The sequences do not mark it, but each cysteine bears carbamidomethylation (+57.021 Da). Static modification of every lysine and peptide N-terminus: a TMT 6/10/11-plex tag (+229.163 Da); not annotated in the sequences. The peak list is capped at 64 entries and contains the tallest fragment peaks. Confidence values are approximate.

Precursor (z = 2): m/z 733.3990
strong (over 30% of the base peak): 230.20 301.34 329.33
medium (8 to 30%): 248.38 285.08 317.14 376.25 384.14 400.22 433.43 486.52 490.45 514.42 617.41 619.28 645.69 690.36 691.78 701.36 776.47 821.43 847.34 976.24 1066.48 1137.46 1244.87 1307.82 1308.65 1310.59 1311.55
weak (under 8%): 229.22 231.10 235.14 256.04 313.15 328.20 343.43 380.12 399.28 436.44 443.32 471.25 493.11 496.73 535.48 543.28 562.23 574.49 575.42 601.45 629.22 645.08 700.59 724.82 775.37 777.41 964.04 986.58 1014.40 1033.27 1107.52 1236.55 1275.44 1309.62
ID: VANMMAEGGK
Match confidence: 0.99
Next best: none in contention
Modified residues: only the fixed ones
Elemental formula: C56[13C]8H110N14[15N]2O18S2
Monoisotopic mass: 1464.7835 Da
Mass error: -0.0 ppm
Intensity explained: 42%
Cleavages seen: 9 of 9
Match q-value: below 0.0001
Measured neutral mass: 1464.783 Da
Order taken from the database: none
Matched peaks: 376.25 y1, 433.43 y2, 490.45 y3, 619.28 y4, 690.36 y5, 821.43 y6, 1066.48 y8, 1137.46 y9, 329.33 b1, 400.22 b2, 514.42 b3, 776.47 b5, 847.34 b6, 976.24 b7, 601.45 y4-H2O, 301.34 a1, 617.41 a4, 777.41 b5 isotope

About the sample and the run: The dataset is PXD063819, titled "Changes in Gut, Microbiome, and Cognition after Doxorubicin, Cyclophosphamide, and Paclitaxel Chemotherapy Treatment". The sample derives from Mus musculus. Digestion was done with trypsin. Which instrument? Orbitrap Eclipse. MS2 resolution: low (0.5 m/z tolerance).